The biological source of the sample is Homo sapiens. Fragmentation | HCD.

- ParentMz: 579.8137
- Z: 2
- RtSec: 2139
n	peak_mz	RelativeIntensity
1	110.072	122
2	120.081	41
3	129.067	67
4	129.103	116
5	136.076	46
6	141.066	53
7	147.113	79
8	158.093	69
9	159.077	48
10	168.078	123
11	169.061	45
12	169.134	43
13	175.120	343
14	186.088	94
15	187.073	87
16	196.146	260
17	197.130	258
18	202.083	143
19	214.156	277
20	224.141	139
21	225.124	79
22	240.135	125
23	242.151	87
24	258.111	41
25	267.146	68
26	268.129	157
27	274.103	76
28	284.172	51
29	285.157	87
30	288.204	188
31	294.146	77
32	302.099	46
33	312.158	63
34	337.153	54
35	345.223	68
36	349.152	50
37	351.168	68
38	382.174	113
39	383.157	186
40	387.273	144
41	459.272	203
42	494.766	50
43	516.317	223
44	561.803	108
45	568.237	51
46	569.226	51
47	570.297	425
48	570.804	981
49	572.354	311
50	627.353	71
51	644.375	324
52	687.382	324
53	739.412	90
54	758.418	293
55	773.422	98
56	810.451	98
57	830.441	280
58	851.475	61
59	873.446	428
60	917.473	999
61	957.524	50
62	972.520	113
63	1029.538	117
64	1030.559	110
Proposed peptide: QLSGEQEVLR (confidence 0.99)
PTMs: none
Intensity explained: 47%
Protein's organism: Homo sapiens
Precursor neutral mass: 1157.613 Da
Fragment ions: 158.093 -> y1-NH3 | 159.077 -> GE-CO internal | 169.061 -> GE-H2O internal | 175.120 -> y1 | 187.073 -> GE internal | 214.156 -> a2 | 224.141 -> b2-H2O | 225.124 -> b2-NH3 | 242.151 -> b2 | 258.111 -> EQ internal | 274.103 -> SGE internal | 288.204 -> y2 | 312.158 -> b3-NH3 | 387.273 -> y3 | 516.317 -> y4 | 570.804 -> precursor-H2O^2 | 627.353 -> y5-NH3 | 644.375 -> y5 | 773.422 -> y6 | 830.441 -> y7 | 917.473 -> y8 | 1030.559 -> y9